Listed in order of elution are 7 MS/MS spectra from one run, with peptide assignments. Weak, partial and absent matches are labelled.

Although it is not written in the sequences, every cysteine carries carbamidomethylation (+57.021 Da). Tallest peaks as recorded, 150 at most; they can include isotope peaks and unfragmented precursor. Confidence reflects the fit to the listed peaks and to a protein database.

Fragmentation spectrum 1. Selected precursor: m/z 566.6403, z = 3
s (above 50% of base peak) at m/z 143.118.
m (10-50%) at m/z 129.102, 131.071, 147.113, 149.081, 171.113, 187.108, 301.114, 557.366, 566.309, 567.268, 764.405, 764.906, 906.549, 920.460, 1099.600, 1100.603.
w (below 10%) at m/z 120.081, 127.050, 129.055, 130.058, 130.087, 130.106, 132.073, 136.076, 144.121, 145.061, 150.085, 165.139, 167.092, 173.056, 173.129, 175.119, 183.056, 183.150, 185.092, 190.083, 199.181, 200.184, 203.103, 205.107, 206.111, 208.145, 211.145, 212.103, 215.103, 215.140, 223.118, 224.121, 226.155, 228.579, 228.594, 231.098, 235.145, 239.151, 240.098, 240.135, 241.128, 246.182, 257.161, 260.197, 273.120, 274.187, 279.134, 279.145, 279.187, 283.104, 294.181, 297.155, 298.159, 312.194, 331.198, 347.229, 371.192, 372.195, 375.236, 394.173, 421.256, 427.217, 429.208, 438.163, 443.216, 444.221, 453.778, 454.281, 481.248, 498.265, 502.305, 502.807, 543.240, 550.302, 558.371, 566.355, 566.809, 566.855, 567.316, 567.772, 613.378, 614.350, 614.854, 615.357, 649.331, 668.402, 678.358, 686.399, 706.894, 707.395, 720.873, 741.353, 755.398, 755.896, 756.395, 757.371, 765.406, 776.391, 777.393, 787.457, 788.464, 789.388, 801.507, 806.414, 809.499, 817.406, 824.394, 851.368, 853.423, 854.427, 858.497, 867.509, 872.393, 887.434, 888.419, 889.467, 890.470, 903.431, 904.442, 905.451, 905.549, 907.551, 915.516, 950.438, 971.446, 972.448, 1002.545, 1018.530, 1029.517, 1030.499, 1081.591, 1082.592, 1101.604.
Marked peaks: y1 (147.11), y2 (246.18), y3 (347.23), y5 (557.37), y5^2 (279.19), y7 (787.46), y8 (858.50), y9 (915.52), y10 (1002.55), y11 (1099.60), y11^2 (550.30), y12^2 (614.35), y14^2 (706.89), y15^2 (764.41), b2 (171.11), y1-H2O (129.10), y1-NH3 (130.09), y6-H2O (668.40), y11-H2O (1081.59), y15-H2O^2 (755.40), y15-NH3^2 (755.90), b7-H2O (678.36), a2 (143.12), internal SG-H2O (127.05), internal SG (145.06), internal N(deam)G (173.06), internal PI-CO (183.15), internal PS (185.09), internal TE-CO (203.10), internal PI (211.15), internal IT (215.14), internal KP (226.16), internal TE (231.10), internal QK (257.16), internal PIT-H2O (294.18), internal N(deam)GQ (301.11), internal PIT (312.19), internal N(deam)GQK (429.21), internal PSGATE (543.24), y1-H2O M+1 (130.11), a2 M+1 (144.12), y5 M+1 (558.37), y12^2 M+1 (614.85), y12^2 M+2 (615.36), y14^2 M+1 (707.40), y15-NH3^2 M+1 (756.40), y15^2 M+1 (764.91), y15^2 M+2 (765.41), y7 M+1 (788.46), y11-H2O M+1 (1082.59), y11 M+1 (1100.60), y11 M+2 (1101.60)
Best hit: GLN(deam)GQKPSGATEPITVK (confident, 99%)

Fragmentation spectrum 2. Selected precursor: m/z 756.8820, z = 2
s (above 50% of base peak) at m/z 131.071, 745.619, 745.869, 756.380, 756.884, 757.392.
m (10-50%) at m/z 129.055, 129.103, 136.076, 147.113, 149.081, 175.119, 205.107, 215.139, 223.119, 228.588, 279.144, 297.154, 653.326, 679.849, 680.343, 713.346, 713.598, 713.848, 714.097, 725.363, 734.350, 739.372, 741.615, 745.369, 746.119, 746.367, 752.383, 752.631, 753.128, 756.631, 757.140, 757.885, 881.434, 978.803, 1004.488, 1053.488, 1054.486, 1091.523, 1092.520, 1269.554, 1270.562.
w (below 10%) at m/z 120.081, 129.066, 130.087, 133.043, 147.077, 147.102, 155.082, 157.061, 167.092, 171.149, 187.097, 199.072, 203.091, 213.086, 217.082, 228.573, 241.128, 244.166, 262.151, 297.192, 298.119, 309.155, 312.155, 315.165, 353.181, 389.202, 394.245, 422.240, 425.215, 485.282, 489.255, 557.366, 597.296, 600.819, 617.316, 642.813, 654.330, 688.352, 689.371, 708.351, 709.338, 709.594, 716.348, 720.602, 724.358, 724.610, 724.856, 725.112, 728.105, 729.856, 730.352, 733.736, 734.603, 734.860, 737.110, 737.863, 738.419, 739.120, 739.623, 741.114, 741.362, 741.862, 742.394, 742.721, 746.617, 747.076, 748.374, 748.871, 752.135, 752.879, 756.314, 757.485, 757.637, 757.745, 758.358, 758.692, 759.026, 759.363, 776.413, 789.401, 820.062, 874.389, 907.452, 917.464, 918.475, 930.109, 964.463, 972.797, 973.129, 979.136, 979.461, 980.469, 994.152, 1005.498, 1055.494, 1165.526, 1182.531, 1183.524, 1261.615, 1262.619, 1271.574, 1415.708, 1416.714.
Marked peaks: y1 (175.12), y4 (489.26), y6 (617.32), y7 (688.35), y8 (789.40), y9 (917.46), y10 (1004.49), y11 (1091.52), y13 (1261.62), y14^2 (679.85), y15 (1415.71), y15^2 (708.35), b2 (155.08), b4 (309.16), b5 (422.24), b8 (724.36), a5 (394.25), p-NH3^2 (748.37), p^2 (756.88), p-NH3^2 M+1 (748.87), p^2 M+1 (757.39), y9 M+1 (918.48), y10 M+1 (1005.50), y11 M+1 (1092.52), y13 M+1 (1262.62), y15 M+1 (1416.71)
Best hit: PGPGLSSQTAGAAGWR (fairly confident, 90%)

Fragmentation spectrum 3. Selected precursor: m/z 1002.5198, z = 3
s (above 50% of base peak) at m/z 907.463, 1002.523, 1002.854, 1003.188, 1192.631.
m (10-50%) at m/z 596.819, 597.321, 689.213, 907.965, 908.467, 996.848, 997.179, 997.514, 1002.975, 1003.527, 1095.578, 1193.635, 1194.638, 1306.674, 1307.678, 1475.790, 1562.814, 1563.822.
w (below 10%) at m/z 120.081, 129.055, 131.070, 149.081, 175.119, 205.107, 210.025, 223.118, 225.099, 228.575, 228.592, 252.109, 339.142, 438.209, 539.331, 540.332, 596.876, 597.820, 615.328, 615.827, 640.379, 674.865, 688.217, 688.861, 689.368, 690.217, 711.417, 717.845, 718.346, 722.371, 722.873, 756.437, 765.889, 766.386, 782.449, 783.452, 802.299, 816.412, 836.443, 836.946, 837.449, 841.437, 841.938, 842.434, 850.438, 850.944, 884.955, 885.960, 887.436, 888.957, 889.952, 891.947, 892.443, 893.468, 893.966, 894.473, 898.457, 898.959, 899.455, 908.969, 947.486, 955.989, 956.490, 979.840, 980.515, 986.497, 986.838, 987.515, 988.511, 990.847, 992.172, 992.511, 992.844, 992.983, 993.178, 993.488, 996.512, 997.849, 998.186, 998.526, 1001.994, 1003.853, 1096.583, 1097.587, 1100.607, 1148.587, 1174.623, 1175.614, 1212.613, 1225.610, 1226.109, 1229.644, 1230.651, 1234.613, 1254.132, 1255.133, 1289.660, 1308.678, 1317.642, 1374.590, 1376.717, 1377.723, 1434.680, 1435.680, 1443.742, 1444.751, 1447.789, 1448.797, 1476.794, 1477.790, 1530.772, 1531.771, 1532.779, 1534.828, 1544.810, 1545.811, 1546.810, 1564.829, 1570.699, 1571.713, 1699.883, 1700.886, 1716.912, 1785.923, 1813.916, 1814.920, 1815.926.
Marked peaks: y1 (175.12), y5 (539.33), y6 (640.38), y7 (711.42), y8 (782.45), y11 (1095.58), y12 (1192.63), y12^2 (596.82), y13 (1306.67), y14 (1443.74), y14^2 (722.37), y15 (1530.77), y15^2 (765.89), y17^2 (888.96), y24^2 (1225.61), y25^2 (1254.13), b8 (756.44), b11 (987.52), b12 (1100.61), b13 (1229.64), b13^2 (615.33), b14 (1376.72), b14^2 (688.86), b15 (1475.79), b16 (1562.81), b17 (1699.88), b17^2 (850.44), b18 (1813.92), b18^2 (907.46), b19^2 (955.99), y10-H2O (980.52), y12-H2O (1174.62), y13-NH3 (1289.66), b13-NH3 (1212.61), b16-H2O (1544.81), b17-H2O^2 (841.44), b18-H2O^2 (898.46), b19-NH3^2 (947.49), a15 (1447.79), a16 (1534.83), a18 (1785.92), p-H2O^3 (996.51), p-NH3^3 (996.85), p^3 (1002.52), internal SH (225.10), internal HN (252.11), internal SHN (339.14), internal VSHN (438.21), imm(F) (120.08), y5 M+1 (540.33), y12^2 M+1 (597.32), y12^2 M+2 (597.82), b13^2 M+1 (615.83), b14^2 M+1 (689.37), y14^2 M+1 (722.87), y15^2 M+1 (766.39), y8 M+1 (783.45), b17-H2O^2 M+1 (841.94), b17-H2O^2 M+2 (842.43), b17^2 M+1 (850.94), b18-H2O^2 M+1 (898.96), b18-H2O^2 M+2 (899.46), b18^2 M+1 (907.97), b18^2 M+2 (908.47), b18^2 M+3 (908.97), b19^2 M+1 (956.49), p-NH3^3 M+1 (997.18), p-NH3^3 M+2 (997.51), p-NH3^3 M+3 (997.85), p^3 M+1 (1002.85), p^3 M+2 (1003.19), p^3 M+3 (1003.53), y11 M+1 (1096.58), y11 M+2 (1097.59), y12 M+1 (1193.64), y12 M+2 (1194.64), y24^2 M+1 (1226.11), b13 M+1 (1230.65), y13 M+1 (1307.68), y13 M+2 (1308.68), b14 M+1 (1377.72), y14 M+1 (1444.75), a15 M+1 (1448.80), b15 M+1 (1476.79), b15 M+2 (1477.79), y15 M+1 (1531.77), y15 M+2 (1532.78), b16-H2O M+1 (1545.81), b16-H2O M+2 (1546.81), b16 M+1 (1563.82), b16 M+2 (1564.83), b17 M+1 (1700.89), b18 M+1 (1814.92), b18 M+2 (1815.93)
Best hit: VSAGR(me2)GSISSGLEFVSHNPPSEAATPPVAR (leaning, 80%)

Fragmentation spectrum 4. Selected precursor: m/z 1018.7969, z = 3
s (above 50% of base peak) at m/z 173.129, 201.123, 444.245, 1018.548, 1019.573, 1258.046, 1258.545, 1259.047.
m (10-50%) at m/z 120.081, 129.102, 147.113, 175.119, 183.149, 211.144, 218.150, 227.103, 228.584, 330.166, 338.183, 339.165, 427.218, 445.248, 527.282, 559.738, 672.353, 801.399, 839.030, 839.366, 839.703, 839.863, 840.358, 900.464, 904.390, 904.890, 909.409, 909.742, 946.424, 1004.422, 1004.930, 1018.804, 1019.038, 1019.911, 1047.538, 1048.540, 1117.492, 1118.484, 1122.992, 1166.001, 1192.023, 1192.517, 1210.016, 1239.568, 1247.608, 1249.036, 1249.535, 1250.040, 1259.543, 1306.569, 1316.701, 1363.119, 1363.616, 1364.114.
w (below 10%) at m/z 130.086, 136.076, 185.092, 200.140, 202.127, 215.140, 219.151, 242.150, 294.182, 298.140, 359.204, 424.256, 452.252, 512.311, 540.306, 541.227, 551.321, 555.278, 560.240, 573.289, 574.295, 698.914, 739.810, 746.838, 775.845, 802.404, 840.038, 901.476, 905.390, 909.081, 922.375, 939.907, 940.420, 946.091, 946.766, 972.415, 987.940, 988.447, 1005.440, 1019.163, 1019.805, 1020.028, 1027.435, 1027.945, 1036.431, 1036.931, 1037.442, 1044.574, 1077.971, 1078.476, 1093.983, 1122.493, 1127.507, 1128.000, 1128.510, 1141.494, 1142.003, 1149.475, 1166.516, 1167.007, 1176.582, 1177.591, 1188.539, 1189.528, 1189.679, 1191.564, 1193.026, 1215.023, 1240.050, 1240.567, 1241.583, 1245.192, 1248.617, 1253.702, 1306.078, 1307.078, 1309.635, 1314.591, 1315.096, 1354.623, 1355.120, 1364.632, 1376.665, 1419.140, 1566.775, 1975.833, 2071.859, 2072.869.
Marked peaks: y1 (147.11), y2 (218.15), y4 (444.25), y5 (573.29), y6 (672.35), y7 (801.40), y8 (900.46), y9 (1047.54), y10 (1176.58), y11 (1247.61), y12 (1376.67), y20^2 (1093.98), y21^2 (1122.49), y22^2 (1166.00), y24^2 (1258.05), y25^2 (1314.59), y26^2 (1363.12), y26^3 (909.08), b2 (201.12), b3 (330.17), b4 (427.22), b5 (540.31), y1-H2O (129.10), y1-NH3 (130.09), y2-H2O (200.14), y5-H2O (555.28), y19-H2O (2071.86), y19-H2O^2 (1036.43), y24-H2O^2 (1249.04), y25-NH3^2 (1306.08), y27-NH3^2 (1419.14), a2 (173.13), a5 (512.31), p^3 (1018.80), internal PL-CO (183.15), internal PS (185.09), internal PL (211.14), internal EP (227.10), internal PEA (298.14), imm(F) (120.08), b2 M+1 (202.13), y2 M+1 (219.15), y4 M+1 (445.25), y5 M+1 (574.30), y7 M+1 (802.40), y26^3 M+1 (909.41), y26^3 M+2 (909.74), y19-H2O^2 M+1 (1036.93), y9 M+1 (1048.54), y21^2 M+1 (1122.99), y10 M+1 (1177.59), y11 M+1 (1248.62), y24-H2O^2 M+1 (1249.54), y24-H2O^2 M+2 (1250.04), y24^2 M+1 (1258.55), y24^2 M+2 (1259.05), y24^2 M+3 (1259.54), y25^2 M+1 (1315.10), y26^2 M+1 (1363.62), y26^2 M+2 (1364.11), y19-H2O M+1 (2072.87)
Best hit: SLEPLPSSGPDFGGLGEEAEFVEVEPEAK plus a calcium ion in place of two protons (+37.947 Da), site not determined (fairly confident, 90%)

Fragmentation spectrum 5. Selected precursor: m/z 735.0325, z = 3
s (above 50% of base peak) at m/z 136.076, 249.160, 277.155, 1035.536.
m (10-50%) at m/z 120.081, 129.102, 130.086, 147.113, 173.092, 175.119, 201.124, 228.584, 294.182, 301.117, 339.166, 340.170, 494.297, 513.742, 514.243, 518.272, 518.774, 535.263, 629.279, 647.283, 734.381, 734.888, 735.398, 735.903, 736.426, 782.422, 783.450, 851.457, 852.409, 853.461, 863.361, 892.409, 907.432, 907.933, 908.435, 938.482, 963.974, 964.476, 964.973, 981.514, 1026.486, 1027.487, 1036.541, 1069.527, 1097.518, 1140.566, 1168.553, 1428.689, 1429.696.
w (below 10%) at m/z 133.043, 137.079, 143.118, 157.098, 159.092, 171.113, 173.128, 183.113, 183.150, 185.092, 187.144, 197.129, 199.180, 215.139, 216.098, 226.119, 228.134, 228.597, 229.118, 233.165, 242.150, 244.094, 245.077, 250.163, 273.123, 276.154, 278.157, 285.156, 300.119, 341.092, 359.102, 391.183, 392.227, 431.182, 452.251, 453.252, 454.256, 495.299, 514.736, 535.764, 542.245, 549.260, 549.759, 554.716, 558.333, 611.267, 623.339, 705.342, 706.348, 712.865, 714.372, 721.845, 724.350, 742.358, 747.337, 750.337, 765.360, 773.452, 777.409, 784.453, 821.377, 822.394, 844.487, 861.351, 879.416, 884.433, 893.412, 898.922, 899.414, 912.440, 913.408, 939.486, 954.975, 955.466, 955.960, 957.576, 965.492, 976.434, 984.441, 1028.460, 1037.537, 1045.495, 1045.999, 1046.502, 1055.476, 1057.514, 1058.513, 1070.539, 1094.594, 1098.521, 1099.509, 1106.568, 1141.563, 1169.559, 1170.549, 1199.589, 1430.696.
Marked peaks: y1 (147.11), y2 (294.18), y4 (494.30), y5 (623.34), y7 (851.46), y8 (938.48), y9 (1035.54), y9^2 (518.27), y10 (1106.57), y13^2 (721.85), y14^2 (765.36), y17^2 (907.43), y18^2 (963.97), b2 (277.16), b8 (912.44), b9 (1026.49), b10 (1097.52), b11 (1168.55), y1-H2O (129.10), y1-NH3 (130.09), y17-NH3^2 (898.92), y18-H2O^2 (954.98), a2 (249.16), a10 (1069.53), a11 (1140.57), internal IG-CO (143.12), internal PS-CO (157.10), internal IG (171.11), internal LS-CO (173.13), internal LS-H2O (183.11), internal PS (185.09), internal LS (201.12), internal NL (228.13), internal DL (229.12), internal IGN (285.16), internal PSD (300.12), internal PSDLE (542.25), internal PSDLES (629.28), imm(F) (120.08), imm(Y) (136.08), imm(Y) M+1 (137.08), a2 M+1 (250.16), b2 M+1 (278.16), y4 M+1 (495.30), y9^2 M+1 (518.77), y17^2 M+1 (907.93), y17^2 M+2 (908.44), y8 M+1 (939.49), y18^2 M+1 (964.48), y18^2 M+2 (964.97), b9 M+1 (1027.49), y9 M+1 (1036.54), y9 M+2 (1037.54), a10 M+1 (1070.54), b10 M+1 (1098.52), a11 M+1 (1141.56), b11 M+1 (1169.56)
Best hit: LYIGNLSENAAPSDLESIFK with a sodium ion in place of a proton (+21.982 Da); the site is not settled (fairly confident, 90%)

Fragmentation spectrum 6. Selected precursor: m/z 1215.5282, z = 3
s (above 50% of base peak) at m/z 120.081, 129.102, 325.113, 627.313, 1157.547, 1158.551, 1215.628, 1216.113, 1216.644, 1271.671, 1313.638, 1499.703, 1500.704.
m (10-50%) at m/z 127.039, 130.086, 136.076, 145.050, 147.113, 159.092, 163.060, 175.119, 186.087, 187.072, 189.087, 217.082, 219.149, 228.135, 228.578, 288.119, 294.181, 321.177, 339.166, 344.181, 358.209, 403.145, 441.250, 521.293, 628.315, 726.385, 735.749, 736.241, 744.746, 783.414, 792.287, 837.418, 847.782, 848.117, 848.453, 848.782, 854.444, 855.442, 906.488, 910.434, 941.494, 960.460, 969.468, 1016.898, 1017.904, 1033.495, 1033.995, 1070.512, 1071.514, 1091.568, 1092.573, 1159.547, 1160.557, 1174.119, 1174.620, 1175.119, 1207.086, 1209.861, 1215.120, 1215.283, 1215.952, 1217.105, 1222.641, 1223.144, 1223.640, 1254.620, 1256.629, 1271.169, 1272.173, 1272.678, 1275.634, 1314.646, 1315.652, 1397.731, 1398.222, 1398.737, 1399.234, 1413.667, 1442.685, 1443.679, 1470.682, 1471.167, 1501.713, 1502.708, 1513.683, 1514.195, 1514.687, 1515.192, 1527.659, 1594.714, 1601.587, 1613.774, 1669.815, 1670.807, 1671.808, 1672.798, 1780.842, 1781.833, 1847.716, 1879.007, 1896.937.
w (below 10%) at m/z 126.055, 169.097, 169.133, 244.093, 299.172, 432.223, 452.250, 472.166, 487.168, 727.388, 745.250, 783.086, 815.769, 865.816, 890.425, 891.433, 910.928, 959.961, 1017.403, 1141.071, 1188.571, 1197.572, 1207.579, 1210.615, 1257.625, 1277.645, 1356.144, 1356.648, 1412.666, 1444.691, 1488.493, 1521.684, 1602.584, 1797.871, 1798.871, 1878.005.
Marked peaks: -
Best hit: no peptide assigned

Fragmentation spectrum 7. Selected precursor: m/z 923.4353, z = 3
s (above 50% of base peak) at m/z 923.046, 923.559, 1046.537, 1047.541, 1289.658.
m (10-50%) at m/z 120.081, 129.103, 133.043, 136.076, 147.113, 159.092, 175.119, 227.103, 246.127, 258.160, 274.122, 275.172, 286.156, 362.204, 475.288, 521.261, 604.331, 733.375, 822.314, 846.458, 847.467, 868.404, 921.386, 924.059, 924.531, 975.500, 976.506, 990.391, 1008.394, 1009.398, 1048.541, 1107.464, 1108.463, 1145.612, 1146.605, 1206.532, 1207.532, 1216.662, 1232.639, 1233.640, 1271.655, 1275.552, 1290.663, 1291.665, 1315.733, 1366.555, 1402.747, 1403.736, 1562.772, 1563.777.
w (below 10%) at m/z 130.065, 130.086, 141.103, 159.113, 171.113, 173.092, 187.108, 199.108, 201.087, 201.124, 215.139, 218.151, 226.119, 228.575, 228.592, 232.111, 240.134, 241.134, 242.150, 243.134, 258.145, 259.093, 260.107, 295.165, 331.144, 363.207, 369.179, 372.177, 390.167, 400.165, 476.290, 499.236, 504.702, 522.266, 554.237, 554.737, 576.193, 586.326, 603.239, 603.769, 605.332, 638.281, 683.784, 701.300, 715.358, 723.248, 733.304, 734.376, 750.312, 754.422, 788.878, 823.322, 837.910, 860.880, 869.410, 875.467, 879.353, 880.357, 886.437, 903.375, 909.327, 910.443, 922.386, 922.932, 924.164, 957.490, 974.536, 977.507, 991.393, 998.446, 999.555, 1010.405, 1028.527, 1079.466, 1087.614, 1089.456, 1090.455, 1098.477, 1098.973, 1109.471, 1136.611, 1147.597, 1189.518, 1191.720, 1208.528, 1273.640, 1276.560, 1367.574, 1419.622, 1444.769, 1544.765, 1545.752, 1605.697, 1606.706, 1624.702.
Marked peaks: y1 (147.11), y2 (218.15), y3 (275.17), y4 (362.20), y5 (475.29), y6 (604.33), y7 (733.38), y8 (846.46), y9 (975.50), y10 (1046.54), y11 (1145.61), y12 (1232.64), y13 (1289.66), y14 (1402.75), y15 (1562.77), b2 (286.16), b5 (603.24), b6 (750.31), b7 (879.35), b8 (1008.39), b9 (1107.46), b10 (1206.53), b11 (1366.56), y1-H2O (129.10), y1-NH3 (130.09), y2-NH3 (201.12), y3-NH3 (258.15), y4-NH3^2 (173.09), y6-H2O (586.33), y7-H2O (715.36), y9-H2O (957.49), y10-H2O (1028.53), y13-H2O (1271.66), y15-H2O (1544.77), b8-H2O (990.39), b9-H2O (1089.46), b14-H2O (1605.70), a2 (258.16), a9 (1079.47), internal VS-CO (159.11), internal IG (171.11), internal VS (187.11), internal AE (201.09), internal EL-CO (215.14), internal VC-CO (232.11), internal EL (243.13), internal CI-CO (246.13), internal EE (259.09), internal VC (260.11), internal CI (274.12), internal CIG (331.14), internal ELE (372.18), imm(F) (120.08), imm(C(cam)) (133.04), imm(W) (159.09), y4 M+1 (363.21), y5 M+1 (476.29), y6 M+1 (605.33), y7 M+1 (734.38), y8 M+1 (847.47), b7 M+1 (880.36), y9 M+1 (976.51), y9 M+2 (977.51), b8-H2O M+1 (991.39), b8 M+1 (1009.40), b8 M+2 (1010.41), y10 M+1 (1047.54), y10 M+2 (1048.54), b9-H2O M+1 (1090.46), b9 M+1 (1108.46), b9 M+2 (1109.47), y11 M+1 (1146.61), b10 M+1 (1207.53), b10 M+2 (1208.53), y12 M+1 (1233.64), y13 M+1 (1290.66), y13 M+2 (1291.67), y15 M+1 (1563.78), b14-H2O M+1 (1606.71)
Best hit: WVSDDFEEVVCIGSVAELEELSGAK (confident, 99%)

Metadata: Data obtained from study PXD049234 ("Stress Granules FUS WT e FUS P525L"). The origin of the sample is Homo sapiens. Recorded for this sample: material: stress granule immunoprecipitate; genotype: FUS P525L; treatment: anti-GFP pull-down (GFP-G3BP1); stress: sodium arsenite 0.5 mM. Enzymatic digestion was performed using trypsin. Recorded with HCD fragmentation (instrument: Orbitrap Exploris 480).